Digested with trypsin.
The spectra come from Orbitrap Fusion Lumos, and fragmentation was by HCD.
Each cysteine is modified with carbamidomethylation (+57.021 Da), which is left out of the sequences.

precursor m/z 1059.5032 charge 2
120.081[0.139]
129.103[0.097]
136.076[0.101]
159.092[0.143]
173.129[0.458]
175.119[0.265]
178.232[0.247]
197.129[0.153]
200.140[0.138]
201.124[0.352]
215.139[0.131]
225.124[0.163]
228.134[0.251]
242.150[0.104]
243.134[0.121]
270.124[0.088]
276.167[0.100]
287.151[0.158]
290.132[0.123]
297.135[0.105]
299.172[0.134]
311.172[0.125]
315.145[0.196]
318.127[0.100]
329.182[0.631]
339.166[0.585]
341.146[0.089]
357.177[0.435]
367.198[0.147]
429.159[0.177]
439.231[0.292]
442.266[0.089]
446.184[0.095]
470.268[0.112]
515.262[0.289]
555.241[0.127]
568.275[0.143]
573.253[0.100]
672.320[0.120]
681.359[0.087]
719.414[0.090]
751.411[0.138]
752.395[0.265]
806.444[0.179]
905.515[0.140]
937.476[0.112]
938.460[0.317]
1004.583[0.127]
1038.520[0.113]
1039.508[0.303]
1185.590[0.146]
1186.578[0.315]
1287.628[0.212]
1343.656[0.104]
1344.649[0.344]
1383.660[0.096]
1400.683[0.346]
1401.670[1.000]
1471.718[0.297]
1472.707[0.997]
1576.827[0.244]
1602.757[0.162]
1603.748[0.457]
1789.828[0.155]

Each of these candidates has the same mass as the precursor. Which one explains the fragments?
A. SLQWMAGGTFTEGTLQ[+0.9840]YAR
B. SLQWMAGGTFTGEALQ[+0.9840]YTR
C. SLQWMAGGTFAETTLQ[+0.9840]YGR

B, namely SLQWMAGGTFTGEALQ[+0.9840]YTR. Matched fragment ions of the b and y series: 14 for A, 18 for B and 12 for C.

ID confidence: 99%
Explained peaks: imm(F) at 120.08 | imm(Y) at 136.08 | imm(W) at 159.09 | a2 at 173.13 | y1 at 175.12 | b2 at 201.12 | internal-LQ[+0.9840]-28 at 215.14 | internal-LQ at 242.15 | internal-LQ[+0.9840] at 243.13 | y2 at 276.17 | internal-QW-28 at 287.15 | internal-WM-28 at 290.13 | b3-18 at 311.17 | internal-QW at 315.15 | internal-WM at 318.13 | b3 at 329.18 | y3 at 439.23 | internal-QWM at 446.18 | b4 at 515.26 | y4 at 568.28 | y5 at 681.36 | y6 at 752.40 | y8 at 938.46 | y9 at 1039.51 | y10 at 1186.58 | y11 at 1287.63 | y12 at 1344.65 | y13-18 at 1383.66 | y13 at 1401.67 | y14 at 1472.71 | y15 at 1603.75 | y16 at 1789.83